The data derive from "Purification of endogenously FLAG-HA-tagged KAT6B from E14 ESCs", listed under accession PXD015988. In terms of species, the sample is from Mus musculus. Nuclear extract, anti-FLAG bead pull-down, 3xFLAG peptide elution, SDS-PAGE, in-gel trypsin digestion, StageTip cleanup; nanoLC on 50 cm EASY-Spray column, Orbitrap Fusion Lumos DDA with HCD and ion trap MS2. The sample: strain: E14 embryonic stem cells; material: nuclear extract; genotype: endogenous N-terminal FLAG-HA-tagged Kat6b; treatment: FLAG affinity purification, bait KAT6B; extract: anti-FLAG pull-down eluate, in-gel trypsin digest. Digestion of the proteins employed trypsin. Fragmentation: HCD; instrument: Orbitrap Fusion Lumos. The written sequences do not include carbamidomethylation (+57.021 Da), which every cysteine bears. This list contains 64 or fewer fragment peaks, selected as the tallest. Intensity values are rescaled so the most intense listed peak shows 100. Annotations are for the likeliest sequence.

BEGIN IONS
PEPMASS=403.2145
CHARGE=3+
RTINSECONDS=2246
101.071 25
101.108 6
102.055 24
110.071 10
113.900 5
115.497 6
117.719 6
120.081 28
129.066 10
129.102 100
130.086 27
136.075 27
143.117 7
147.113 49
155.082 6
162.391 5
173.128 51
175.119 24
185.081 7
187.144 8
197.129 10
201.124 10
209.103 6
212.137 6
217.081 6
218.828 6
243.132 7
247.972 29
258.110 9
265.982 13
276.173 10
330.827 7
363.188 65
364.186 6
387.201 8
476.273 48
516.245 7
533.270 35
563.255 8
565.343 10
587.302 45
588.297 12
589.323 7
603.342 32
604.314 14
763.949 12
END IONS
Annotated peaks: y1+ = 147.113, y3+ = 363.188, y4+ = 476.273, b2+ = 276.173, b4+ = 533.270, b5+ = 604.314, y1-H2O+ = 129.102, y1-NH3+ = 130.086, y5-NH3+ = 587.302, b3-NH3+ = 387.201, b4-NH3+ = 516.245, a1+ = 101.108, imm. Q = 101.071, imm. E = 102.055, imm. F = 120.081
What it could be:
#1 KFQEAQLSEK, high
Modifications: none | Formula: C53H86N14O18 | Intensity explained: 57% | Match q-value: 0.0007 | Protein: Nuclear pore complex protein Nup155 (Nup155, Q99P88) | Protein's organism: Mus musculus | Residues the ladder does not order: K1-F2, Q3-E4, S8-E9